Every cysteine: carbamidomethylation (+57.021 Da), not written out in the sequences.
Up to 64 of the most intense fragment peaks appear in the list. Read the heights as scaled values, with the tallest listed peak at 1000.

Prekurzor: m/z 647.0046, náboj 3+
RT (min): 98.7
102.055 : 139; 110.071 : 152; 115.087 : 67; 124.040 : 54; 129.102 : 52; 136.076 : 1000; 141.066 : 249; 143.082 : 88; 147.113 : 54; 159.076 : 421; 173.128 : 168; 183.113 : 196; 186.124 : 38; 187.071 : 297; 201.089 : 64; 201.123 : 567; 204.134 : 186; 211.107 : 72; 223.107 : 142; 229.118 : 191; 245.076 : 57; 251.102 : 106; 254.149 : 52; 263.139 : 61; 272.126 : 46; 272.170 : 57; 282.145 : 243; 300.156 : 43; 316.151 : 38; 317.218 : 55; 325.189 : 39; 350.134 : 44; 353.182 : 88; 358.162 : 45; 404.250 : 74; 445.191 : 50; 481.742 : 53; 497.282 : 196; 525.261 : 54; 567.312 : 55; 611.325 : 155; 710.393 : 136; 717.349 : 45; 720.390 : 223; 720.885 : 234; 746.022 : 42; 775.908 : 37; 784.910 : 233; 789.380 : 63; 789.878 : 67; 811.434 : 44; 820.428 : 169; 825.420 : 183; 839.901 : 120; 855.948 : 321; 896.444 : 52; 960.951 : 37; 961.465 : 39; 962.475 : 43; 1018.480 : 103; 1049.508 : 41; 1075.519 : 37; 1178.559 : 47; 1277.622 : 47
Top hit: EVAAEFERPVMLYSIGK
Chance of being right: 99%
Lower-ranked matches: -
Modified residues: none; Chemical formula: C88H139N21O26S; Monoisotopic mass: 1937.9921 Da; Precursor error: -0.1 ppm; Share of listed intensity explained: 54%; Backbone bonds with an ion: 10 of 16; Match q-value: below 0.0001
Ion assignments:
a(1): 102.06
int. AA-CO: 115.09
y(1)-H2O: 129.10
immonium Y: 136.08
int. AA: 143.08
y(1): 147.11
y(2)-H2O: 186.12
int. AE: 201.09
a(2): 201.12
y(2): 204.13
b(2)-H2O: 211.11
int. YS-CO: 223.11
b(2): 229.12
int. YS: 251.10
int. AAE: 272.13
b(3)-H2O: 282.15
b(3): 300.16
y(3): 317.22
b(4)-H2O: 353.18
y(4): 404.25
y(5): 567.31
y(12)²⁺: 720.39
y(13)-H2O²⁺: 775.91
y(13)²⁺: 784.91
y(7): 811.43
y(14)²⁺: 820.43
y(15)²⁺: 855.95
Looks chimeric with: GEYSLDEITHYVESHDVNPQPR, charge 4, m/z 647.05; its peaks: b(2) 187.07, y(2) 272.17, b(3) 350.13, y(4) 497.28, y(5) 611.33, y(6) 710.39, y(7) 825.42, y(8) 962.48, y(9) 1049.51, y(10) 1178.56, y(11) 1277.62

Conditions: Enzymatic digestion was performed using trypsin. MS2 spectra: HCD, acquired on Orbitrap Exploris 480.